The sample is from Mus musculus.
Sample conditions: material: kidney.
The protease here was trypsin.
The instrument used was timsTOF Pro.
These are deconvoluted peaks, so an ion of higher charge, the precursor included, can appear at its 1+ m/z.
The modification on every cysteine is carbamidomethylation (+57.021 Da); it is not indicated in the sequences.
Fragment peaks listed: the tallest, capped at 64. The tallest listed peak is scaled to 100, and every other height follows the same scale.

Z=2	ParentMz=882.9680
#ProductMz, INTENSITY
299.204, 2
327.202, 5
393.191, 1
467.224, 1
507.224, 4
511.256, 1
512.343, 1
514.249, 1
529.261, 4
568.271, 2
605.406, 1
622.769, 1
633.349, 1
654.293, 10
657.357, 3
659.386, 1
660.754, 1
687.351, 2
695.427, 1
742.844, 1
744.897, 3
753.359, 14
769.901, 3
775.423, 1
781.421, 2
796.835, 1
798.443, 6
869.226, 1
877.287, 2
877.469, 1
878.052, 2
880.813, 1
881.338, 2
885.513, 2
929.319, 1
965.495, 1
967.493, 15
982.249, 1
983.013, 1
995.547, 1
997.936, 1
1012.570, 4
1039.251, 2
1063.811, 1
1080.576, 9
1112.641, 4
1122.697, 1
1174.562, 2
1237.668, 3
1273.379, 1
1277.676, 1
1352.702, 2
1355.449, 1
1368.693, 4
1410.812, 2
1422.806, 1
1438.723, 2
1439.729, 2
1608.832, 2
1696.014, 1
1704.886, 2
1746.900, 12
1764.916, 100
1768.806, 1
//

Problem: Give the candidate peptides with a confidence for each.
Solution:
1. GVAVSDGVIK(+86.04)VFNDMK (confidence 0.90)

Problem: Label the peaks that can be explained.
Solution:
m/z 327.202: b4
m/z 507.224: y4
m/z 511.256: b6-H2O
m/z 529.261: b6
m/z 568.271: b7-H2O
m/z 654.293: y5
m/z 753.359: y6
m/z 798.443: b9
m/z 967.493: y7
m/z 995.547: b10-NH3
m/z 1012.570: b10
m/z 1080.576: y8
m/z 1438.723: y12
m/z 1439.729: y12 13C
m/z 1608.832: y14
m/z 1764.916: prec

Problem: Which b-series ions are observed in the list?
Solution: b4, b6, b9 and b10.